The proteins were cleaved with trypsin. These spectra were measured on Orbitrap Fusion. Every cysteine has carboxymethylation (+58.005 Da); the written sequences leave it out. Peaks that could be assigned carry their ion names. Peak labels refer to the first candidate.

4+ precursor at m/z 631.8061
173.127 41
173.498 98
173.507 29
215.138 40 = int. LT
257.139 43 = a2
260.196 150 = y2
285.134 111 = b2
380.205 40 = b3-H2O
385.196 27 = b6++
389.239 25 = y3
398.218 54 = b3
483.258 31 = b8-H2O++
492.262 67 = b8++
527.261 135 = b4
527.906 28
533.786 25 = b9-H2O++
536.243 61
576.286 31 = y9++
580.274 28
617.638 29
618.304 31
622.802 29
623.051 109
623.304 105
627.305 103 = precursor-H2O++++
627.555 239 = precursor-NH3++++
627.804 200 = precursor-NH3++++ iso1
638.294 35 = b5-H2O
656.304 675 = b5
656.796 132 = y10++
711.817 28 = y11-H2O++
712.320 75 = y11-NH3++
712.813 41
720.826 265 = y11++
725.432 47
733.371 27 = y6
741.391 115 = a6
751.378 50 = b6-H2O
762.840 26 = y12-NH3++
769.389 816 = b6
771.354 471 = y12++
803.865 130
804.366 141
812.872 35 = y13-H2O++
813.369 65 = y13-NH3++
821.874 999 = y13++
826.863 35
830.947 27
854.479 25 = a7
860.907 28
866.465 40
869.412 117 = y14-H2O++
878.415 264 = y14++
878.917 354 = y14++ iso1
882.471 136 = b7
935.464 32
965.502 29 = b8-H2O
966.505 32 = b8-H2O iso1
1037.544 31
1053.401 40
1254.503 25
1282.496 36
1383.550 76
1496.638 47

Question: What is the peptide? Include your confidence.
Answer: HFLEELLTTQCDRFSQEEIK, 99%

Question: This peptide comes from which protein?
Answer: Myosin light chain phosphorylatable fast skeletal muscle protein (Mylpf, Q19AA7), residues 118 to 137; number of other genes with the same peptide: 2.

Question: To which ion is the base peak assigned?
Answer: The peak at m/z 821.874 is assigned to y13++, which represents the last 13 residues (TTQCDRFSQEEIK), charge 2+.

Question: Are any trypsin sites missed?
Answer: The missed-cleavage count is 1, with no cut after R13.

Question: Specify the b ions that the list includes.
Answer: b2, b3, b4, b5, b6, b7 and b8.